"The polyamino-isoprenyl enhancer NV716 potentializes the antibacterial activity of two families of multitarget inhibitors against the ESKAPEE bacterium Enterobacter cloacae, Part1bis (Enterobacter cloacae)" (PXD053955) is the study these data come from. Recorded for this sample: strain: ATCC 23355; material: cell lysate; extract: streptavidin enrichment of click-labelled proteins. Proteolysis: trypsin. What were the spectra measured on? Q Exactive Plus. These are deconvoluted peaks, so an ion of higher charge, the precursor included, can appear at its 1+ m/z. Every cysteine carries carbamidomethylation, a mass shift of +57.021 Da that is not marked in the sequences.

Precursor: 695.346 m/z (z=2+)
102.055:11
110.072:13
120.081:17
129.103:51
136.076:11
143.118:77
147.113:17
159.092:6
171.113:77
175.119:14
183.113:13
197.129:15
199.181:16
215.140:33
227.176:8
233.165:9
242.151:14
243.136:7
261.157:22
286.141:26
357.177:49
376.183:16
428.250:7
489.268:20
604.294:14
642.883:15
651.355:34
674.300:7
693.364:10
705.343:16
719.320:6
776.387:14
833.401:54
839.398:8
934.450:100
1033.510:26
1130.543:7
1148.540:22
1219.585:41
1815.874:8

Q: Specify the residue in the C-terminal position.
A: Lysine [K].

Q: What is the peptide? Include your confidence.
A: AVADVTGATDLN[+0.9840]NK
Confidence in the match: 0.95
Other possibilities: AVADVTGATDLNN[+0.9840]K, 0.05
The doubt is over which residue is modified.

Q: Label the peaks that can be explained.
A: 147.113 y1; 261.157 y2; 376.183 y3; 489.268 y4; 604.294 y5; 705.343 y6; 776.387 y7; 833.401 y8; 934.450 y9; 1033.510 y10; 1148.540 y11; 1219.585 y12; 171.113 b2; 242.151 b3; 357.177 b4; 129.103 y1-H2O; 1130.543 y11-H2O; 143.118 a2; 286.141 internal VAD

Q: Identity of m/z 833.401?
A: The peak at m/z 833.401 is the ion y8, which here means the last 8 residues (GATDLNNK), charge 1+.

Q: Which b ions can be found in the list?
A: b2, b3 and b4.

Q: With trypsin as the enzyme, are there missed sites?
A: No missed sites.